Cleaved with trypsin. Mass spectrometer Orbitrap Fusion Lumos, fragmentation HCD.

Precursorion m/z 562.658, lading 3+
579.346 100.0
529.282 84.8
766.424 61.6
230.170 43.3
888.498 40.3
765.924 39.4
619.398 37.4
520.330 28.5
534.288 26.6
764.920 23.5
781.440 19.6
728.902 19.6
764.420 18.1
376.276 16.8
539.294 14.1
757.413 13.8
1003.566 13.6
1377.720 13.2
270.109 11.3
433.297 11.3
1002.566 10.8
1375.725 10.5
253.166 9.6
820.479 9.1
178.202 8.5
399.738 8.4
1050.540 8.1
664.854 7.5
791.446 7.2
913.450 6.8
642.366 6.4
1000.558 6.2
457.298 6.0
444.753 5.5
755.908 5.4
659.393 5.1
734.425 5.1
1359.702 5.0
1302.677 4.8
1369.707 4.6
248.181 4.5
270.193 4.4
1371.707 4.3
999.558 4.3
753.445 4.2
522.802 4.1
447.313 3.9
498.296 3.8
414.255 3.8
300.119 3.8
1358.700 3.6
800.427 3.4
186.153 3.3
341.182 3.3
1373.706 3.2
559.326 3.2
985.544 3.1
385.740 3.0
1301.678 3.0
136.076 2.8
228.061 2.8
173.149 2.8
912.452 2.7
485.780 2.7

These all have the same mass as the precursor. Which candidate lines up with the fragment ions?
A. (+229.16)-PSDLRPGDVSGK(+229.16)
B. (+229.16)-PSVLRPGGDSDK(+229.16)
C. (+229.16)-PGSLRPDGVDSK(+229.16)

A

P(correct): 99%
Fragment annotation: intact tag 230.170, PGD internal 270.109, LR internal 270.193, y1 376.276, b5^2 399.738, b2 414.255, y2 433.297, y7^2 444.753, y3 520.330, y8^2 522.802, b3 529.282, b8^2 534.288, y9^2 579.346, y4 619.398, b4 642.366, y5 734.425, b5-17 781.440, y6 791.446, y7 888.498, b8-17 1050.540